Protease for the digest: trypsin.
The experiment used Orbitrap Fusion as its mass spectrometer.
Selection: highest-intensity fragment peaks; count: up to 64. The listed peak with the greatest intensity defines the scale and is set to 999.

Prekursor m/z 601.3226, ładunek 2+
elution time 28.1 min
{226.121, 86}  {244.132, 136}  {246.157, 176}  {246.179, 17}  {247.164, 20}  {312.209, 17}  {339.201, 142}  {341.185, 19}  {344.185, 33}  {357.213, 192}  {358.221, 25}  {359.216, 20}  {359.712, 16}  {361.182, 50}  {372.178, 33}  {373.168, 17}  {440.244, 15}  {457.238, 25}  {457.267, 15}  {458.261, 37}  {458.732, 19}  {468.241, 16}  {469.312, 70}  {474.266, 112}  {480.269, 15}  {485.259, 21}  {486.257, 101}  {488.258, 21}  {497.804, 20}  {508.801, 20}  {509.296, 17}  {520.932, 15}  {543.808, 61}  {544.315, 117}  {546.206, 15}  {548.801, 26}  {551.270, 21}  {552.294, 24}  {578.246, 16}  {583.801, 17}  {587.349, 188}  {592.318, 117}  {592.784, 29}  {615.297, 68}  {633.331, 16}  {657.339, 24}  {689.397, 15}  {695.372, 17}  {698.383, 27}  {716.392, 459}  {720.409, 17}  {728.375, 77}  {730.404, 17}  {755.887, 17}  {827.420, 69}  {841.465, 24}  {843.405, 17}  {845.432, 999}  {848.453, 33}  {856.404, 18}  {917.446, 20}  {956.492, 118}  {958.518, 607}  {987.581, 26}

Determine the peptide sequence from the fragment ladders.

Neutral mass 1200.631 Da (precursor m/z 601.3226, 2+).

y ions, from the C-terminus, starting at water plus a proton (19.018):
y2 246.157: +227.139 = a mass that would fit A + R, or L/I + N, or Q + V
y3 361.182: +115.025 = D
y4 474.266: +113.084 = L/I
y5 587.349: +113.083 = L/I
y6 716.392: +129.043 = E
y7 845.432: +129.040 = E
y8 958.518: +113.086 = L/I
From the last y ion to the intact peptide (MH+): 243.12 = a mass that would fit D + K, or G + W, or R + S

With a proton (1.007) as the starting point, the b ladder from the N-terminus reads:
b2 244.132: +243.125 = a mass that would fit D + K, or R + S
b3 357.213: +113.081 = L/I
b4 486.257: +129.044 = E
b5 615.297: +129.040 = E
b6 728.375: +113.078 = L/I
b7 841.465: +113.090 = L/I
b8 956.492: +115.027 = D
From the last b ion to the whole peptide (MH+, less water): 227.14 = a mass that would fit A + R, or L/I + N, or Q + V

Putting the steps together: <243.125>LEELLD<227.139>. This is not a full sequence. L = Leu or Ile.

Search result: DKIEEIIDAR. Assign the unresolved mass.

243.125 = DK (calculated 243.122)
227.139 = AR (calculated 227.138)
Calculated mass 1200.635 Da; observed 1200.631 Da.

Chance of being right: 0.99
Fragment assignments: b2-H2O (226.12), b2 (244.13), y2 (246.16), b3-H2O (339.20), b3 (357.21), y3 (361.18), int IEE (372.18), y4-NH3 (457.24), a4 (458.26), b4-H2O (468.24), y4 (474.27), int IEEI (485.26), b4 (486.26), y9++ (543.81), y5 (587.35), precursor-H2O++ (592.32), b5 (615.30), y6-H2O (698.38), y6 (716.39), b6 (728.38), y7-H2O (827.42), b7 (841.47), y7 (845.43), b8 (956.49), y8 (958.52)